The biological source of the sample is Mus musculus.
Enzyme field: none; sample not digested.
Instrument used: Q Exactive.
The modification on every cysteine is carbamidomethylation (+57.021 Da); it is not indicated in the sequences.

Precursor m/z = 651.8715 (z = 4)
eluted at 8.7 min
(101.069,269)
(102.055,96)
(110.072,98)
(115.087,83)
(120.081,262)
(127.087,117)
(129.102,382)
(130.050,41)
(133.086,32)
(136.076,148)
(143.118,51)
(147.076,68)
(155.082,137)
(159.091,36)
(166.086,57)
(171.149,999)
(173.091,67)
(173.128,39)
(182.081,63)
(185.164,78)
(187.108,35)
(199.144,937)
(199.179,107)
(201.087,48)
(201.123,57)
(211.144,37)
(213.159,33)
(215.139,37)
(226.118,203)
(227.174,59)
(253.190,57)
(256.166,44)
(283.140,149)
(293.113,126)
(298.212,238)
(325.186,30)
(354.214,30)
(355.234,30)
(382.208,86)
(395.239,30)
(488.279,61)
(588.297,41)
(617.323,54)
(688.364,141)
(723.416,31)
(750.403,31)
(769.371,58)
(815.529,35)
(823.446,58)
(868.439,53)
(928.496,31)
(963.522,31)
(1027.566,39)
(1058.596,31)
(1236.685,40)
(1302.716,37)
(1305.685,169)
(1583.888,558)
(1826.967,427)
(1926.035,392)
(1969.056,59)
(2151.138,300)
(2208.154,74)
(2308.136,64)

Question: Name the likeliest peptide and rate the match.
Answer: VVVVGPQVNEPHIRVLVTGKTAEY
Match probability: 0.99

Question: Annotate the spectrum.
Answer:
y1: 182.08
y7: 769.37
y8: 868.44
y11: 1236.69
y14: 1583.89
y16: 1826.97
y17: 1926.04
y17^2+: 963.52
y19: 2151.14
y20: 2208.15
b2: 199.14
b3: 298.21
y2-18: 293.11
a2: 171.15
int GP-28: 127.09
int GP: 155.08
int TA: 173.09
int VT-28: 173.13
int VL-28: 185.16
int AE: 201.09
int VT: 201.12
int VL: 213.16
int PQ: 226.12
int VVG: 256.17
int GPQ: 283.14
int PQV: 325.19
int VVVG: 355.23
int VGPQ: 382.21
immonium Q: 101.07
immonium E: 102.06
immonium H: 110.07
immonium Y: 136.08

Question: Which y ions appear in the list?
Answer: y1, y7, y8, y11, y14, y16, y17, y19 and y20.